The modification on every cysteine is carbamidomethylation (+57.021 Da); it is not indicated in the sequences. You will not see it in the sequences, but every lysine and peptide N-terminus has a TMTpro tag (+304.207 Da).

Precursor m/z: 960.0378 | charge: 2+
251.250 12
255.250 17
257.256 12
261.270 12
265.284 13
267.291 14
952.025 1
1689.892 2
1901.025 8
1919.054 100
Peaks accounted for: 1919.054 [precursor]
Call: HNLQNNDSQLK [0.60] or something unlisted [0.40]

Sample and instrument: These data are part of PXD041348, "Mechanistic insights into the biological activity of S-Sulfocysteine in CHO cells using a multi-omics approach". The sample analysed here came from Cricetulus griseus. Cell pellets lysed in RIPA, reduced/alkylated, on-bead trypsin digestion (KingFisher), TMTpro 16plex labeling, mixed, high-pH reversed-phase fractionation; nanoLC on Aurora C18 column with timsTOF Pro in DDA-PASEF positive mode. Recorded for this sample: run type: fraction series; strain: CHO-K1 GS; material: cells; extract: tryptic peptides, high pH reversed-phase fraction; fraction: fraction 3. Digestion enzyme: trypsin. Instrument for these spectra: timsTOF Pro.